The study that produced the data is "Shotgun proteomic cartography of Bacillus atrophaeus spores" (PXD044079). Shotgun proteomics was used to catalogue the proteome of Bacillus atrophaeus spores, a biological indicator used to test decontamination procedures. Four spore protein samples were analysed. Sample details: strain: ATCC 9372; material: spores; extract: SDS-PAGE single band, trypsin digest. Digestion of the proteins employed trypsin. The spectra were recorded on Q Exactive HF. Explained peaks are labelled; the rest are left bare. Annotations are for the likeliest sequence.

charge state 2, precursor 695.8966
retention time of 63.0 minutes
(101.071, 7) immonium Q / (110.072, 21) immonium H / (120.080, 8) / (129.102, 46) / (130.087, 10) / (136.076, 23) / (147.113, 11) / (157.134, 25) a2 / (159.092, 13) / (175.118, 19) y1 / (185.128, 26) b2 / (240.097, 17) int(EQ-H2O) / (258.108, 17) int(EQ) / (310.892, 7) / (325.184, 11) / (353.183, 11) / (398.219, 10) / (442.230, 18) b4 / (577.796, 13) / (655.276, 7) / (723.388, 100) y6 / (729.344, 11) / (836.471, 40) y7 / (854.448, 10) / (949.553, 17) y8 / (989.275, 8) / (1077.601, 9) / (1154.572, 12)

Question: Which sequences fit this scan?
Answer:
- AIEQILPSNHIR [99%]

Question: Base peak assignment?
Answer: Ion: y6. m/z: 723.388. Corresponds to the last 6 residues (PSNHIR), charge 1+.

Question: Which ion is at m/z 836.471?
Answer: The ion y7 accounts for m/z 836.471: the last 7 residues (LPSNHIR), charge 1+.